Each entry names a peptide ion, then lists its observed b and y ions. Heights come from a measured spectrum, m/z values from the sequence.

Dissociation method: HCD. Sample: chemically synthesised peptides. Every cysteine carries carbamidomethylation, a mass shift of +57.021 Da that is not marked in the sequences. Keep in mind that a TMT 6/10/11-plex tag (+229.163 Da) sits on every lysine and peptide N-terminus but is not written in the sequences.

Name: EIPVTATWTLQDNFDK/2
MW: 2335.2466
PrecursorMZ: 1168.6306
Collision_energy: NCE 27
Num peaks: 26
359.213 290 b1
376.276 549 y1
472.297 999 b2
491.303 80 y2
569.350 30 b3
638.371 50 y3
668.418 190 b4
752.414 250 y4
769.466 130 b5
840.503 160 b6
867.441 120 y5
932.986 110 y14^2+
941.551 90 b7
989.528 100 y15^2+
995.500 130 y6
1108.584 110 y7
1127.630 80 b8
1209.631 130 y8
1228.677 60 b9
1395.711 90 y9
1496.758 70 y10
1567.795 30 y11
1584.847 40 b12
1668.843 60 y12
1864.964 120 y14
1960.985 50 b15

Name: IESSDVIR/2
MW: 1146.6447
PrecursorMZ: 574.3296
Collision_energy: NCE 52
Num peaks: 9
175.119 999 y1
288.203 120 y2
343.254 340 b1
387.271 340 y3
472.297 330 b2
559.329 160 b3
646.361 70 b4
676.362 60 y6
761.388 539 b5

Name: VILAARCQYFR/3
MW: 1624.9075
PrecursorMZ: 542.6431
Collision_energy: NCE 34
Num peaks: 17
175.119 999 y1
322.187 100 y2
329.239 300 b1
427.295 300 b6^2+
442.323 599 b2
485.251 200 y3
507.310 100 b7^2+
555.407 599 b3
571.339 699 b8^2+
592.803 100 y9^2+
613.309 200 y4
626.444 500 b4
649.345 500 y10^2+
652.871 799 b9^2+
697.481 200 b5
726.405 599 b10^2+
773.340 400 y5

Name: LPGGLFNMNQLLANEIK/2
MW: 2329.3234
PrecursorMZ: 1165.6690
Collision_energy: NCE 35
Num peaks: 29
343.254 999 b1
376.276 549 y1
440.307 20 b2
489.360 280 y2
497.328 60 b3
554.350 100 b4
618.402 160 y3
667.434 170 b5
732.445 350 y4
803.482 500 y5
814.502 90 b6
916.567 380 y6
928.545 150 b7
994.545 310 y16^2+
1029.651 210 y7
1059.586 90 b8
1173.629 90 b9
1271.752 190 y9
1301.687 150 b10
1402.793 110 y10
1414.771 150 b11
1516.835 110 y11
1527.855 110 b12
1598.893 60 b13
1663.904 60 y12
1712.936 40 b14
1834.009 40 y14
1841.978 40 b15
1988.084 250 y16

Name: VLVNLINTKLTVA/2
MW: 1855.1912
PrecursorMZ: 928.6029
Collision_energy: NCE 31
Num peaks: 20
329.239 470 b1
442.323 400 b2
541.391 400 b3
655.434 220 b4
727.479 440 b9^2+
760.513 90 y5
768.518 250 b5
784.021 609 b10^2+
834.545 879 b11^2+
861.561 100 y6
881.602 220 b6
884.079 999 b12^2+
975.604 240 y7
995.645 80 b7
1088.688 190 y8
1096.693 40 b8
1201.772 70 y9
1315.815 230 y10
1414.883 130 y11
1527.967 160 y12

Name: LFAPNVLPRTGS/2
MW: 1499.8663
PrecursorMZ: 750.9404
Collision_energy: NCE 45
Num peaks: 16
163.071 20 y2
264.119 20 y3
343.254 999 b1
420.220 20 y4
490.323 909 b2
517.273 330 y5
561.360 939 b3
630.357 130 y6
658.413 40 b4
729.425 80 y7
772.456 769 b5
871.524 120 b6
940.521 260 y9
984.608 40 b7
1011.558 130 y10
1158.627 170 y11

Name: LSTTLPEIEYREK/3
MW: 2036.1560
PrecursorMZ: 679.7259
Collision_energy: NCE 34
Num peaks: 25
331.213 60 y3^2+
343.254 270 b1
376.276 320 y1
412.745 999 y4^2+
430.286 90 b2
477.266 20 y5^2+
505.318 210 y2
531.334 60 b3
533.808 589 y6^2+
632.382 220 b4
646.856 220 y8^2+
703.398 60 y9^2+
745.466 320 b5
753.922 50 y10^2+
766.930 100 b11^2+
804.446 60 y11^2+
824.483 20 y4
831.451 100 b12^2+
847.962 280 y12^2+
953.525 20 y5
971.561 140 b7
1066.609 10 y6
1084.645 20 b8
1213.688 50 b9
1292.705 80 y8

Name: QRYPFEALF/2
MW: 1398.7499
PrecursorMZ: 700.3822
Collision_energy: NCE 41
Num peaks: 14
166.086 160 y1
279.170 80 y2
358.229 70 b1
387.727 80 b4^2+
461.261 120 b5^2+
514.330 130 b2
525.782 999 b6^2+
561.301 240 b7^2+
617.843 40 b8^2+
677.393 80 b3
774.446 30 b4
921.514 70 b5
1050.557 579 b6
1121.594 170 b7

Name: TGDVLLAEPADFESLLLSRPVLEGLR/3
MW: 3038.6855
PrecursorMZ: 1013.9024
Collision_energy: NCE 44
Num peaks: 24
175.119 270 y1
288.203 20 y2
331.218 80 b1
345.224 220 y3
388.239 50 b2
470.290 10 y8^2+
474.267 20 y4
503.266 999 b3
587.351 30 y5
602.335 490 b4
683.432 10 y12^2+
686.420 20 y6
715.419 589 b5
726.948 50 y13^2+
783.472 220 y7
828.503 270 b6
865.004 100 y15^2+
899.540 160 b7
1006.562 50 y18^2+
1026.605 10 y9
1028.583 170 b8
1106.602 10 y20^2+
1139.690 10 y10
1311.699 20 b11

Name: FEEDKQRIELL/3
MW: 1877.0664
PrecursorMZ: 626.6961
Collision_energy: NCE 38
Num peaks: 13
132.102 240 y1
245.186 100 y2
377.239 130 b1
506.281 270 b2
554.308 430 b5^2+
564.869 999 y7^2+
622.382 140 y8^2+
635.324 170 b3
686.904 180 y9^2+
750.351 649 b4
751.425 140 y10^2+
771.472 70 y6
817.451 80 b9^2+

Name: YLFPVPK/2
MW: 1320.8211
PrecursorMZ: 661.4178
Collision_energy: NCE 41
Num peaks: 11
376.276 90 y1
393.234 480 b1
473.328 999 y2
506.318 390 b2
572.397 40 y3
653.386 270 b3
669.450 140 y4
750.439 40 b4
816.518 40 y5
849.507 50 b5
929.602 10 y6

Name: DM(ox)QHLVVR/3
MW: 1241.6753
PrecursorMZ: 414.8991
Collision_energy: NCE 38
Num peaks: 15
175.119 490 y1
274.187 180 y2
312.203 180 y5^2+
345.197 370 b1
373.256 789 y3
379.179 100 b4^2+
435.721 30 b5^2+
449.750 10 y7^2+
485.255 10 b6^2+
486.340 999 y4
492.233 110 b2
620.291 150 b3
623.399 200 y5
751.457 10 y6
757.350 30 b4